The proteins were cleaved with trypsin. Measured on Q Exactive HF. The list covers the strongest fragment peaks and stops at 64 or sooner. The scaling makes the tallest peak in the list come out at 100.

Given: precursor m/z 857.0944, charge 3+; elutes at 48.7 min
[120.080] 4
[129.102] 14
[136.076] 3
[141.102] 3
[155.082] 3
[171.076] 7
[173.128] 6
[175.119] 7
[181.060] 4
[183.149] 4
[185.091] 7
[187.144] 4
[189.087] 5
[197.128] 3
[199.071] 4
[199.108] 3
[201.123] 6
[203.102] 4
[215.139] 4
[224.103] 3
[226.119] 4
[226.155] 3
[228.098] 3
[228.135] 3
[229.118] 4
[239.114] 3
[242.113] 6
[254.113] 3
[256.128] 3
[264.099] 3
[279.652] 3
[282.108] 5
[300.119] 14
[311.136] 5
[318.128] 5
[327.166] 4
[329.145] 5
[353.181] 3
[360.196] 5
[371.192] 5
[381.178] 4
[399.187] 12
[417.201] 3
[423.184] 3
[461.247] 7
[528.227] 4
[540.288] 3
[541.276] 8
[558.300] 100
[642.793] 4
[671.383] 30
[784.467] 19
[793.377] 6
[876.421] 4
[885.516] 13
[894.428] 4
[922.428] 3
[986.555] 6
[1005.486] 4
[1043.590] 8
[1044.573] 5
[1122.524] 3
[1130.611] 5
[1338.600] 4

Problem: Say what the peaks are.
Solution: 175.119: y(1) +R, 360.196: y(4) +GAG, 461.247: y(5) +T, 558.300: y(6) +P, 279.652: y(6)^2+, 671.383: y(7) +L, 784.467: y(8) +L, 885.516: y(9) +T, 986.555: y(10) +T, 1043.590: y(11) +G, 1130.611: y(12) +S, 318.128: b(3) +EST, 417.201: b(4) +V, 1338.600: b(13), 540.288: y(6)-18, 541.276: y(6)-17, 199.071: b(2)-18, 300.119: b(3)-18, 399.187: b(4)-18, 528.227: b(5)-18, 189.087: a(2), 173.128: internal TV-28, 185.091: internal TT-18, 187.144: internal TL-28, 197.128: internal TL-18, 199.108: internal PT, 201.123: internal TV, 203.102: internal TT, 215.139: internal TL, 229.118: internal VE, 239.114: internal HT, 256.128: internal PTG, 327.166: internal PTGA

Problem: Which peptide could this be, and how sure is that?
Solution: ESTVEPIHTSAGETSGTTLLPTGAGR
Reliability: 0.99

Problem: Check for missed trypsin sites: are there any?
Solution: Zero.